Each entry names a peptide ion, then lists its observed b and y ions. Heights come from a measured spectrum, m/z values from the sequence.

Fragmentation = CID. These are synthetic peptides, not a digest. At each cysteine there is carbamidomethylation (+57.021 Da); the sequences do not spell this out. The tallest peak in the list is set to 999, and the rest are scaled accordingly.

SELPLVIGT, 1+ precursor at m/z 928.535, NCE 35
427.219 10 b4
540.303 60 b5
599.376 280 y6
639.371 709 b6
712.460 80 y7
752.455 999 b7
809.477 420 b8
841.503 20 y8

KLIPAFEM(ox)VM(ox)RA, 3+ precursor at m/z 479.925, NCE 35
197.099 40 y3 2+
242.186 20 b2
246.156 210 y2
320.151 170 y5 2+
335.718 30 b6 2+
355.270 839 b3
384.673 190 y6 2+
393.191 390 y3
400.239 70 b7 2+
452.323 90 b4
473.757 20 b8 2+
492.260 280 y4
493.725 90 y8 2+
523.360 539 b5
542.252 999 y9 2+
596.809 280 b10 2+
598.794 40 y10 2+
639.295 250 y5
655.336 20 y11 2+
670.429 190 b6
674.859 160 b11 2+
768.338 80 y6
799.471 90 b7
946.507 40 b8

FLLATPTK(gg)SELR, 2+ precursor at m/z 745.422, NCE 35
261.160 120 b2
288.203 110 y2
374.244 140 b3
417.246 90 y3
424.235 10 y6 2+
445.281 80 b4
472.762 130 y7 2+
504.278 100 y4
523.285 130 y8 2+
537.303 20 b9 2+
546.329 110 b5
558.804 70 y9 2+
601.824 20 b10 2+
615.346 410 y10 2+
643.381 30 b6
658.366 40 b11 2+
671.888 50 y11 2+
847.463 30 y6
944.516 999 y7
986.567 70 b8
1045.564 490 y8
1073.599 20 b9
1116.601 190 y9
1202.642 60 b10
1229.685 100 y10
1315.726 30 b11
1342.769 40 y11

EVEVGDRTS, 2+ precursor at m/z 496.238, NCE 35
207.098 40 y2
229.118 90 b2
317.661 30 y6 2+
358.161 70 b3
363.199 80 y3
382.183 80 y7 2+
393.193 30 b7 2+
431.717 20 y8 2+
443.717 100 b8 2+
457.229 80 b4
478.226 370 y4
514.251 20 b5
535.247 999 y5
634.315 320 y6
763.358 170 y7
785.379 20 b7

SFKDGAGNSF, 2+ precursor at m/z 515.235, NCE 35
166.086 162 y1
235.108 362 b2
253.118 237 y2
363.203 87 b3
367.161 25 y3
389.180 75 b8 2+
398.185 37 y8 2+
424.183 200 y4
432.696 375 b9 2+
471.719 87 y9 2+
478.230 87 b4
495.220 75 y5
535.251 87 b5
552.241 50 y6
606.288 137 b6
663.310 62 b7
667.268 250 y7
777.353 350 b8
795.363 999 y8
864.385 325 b9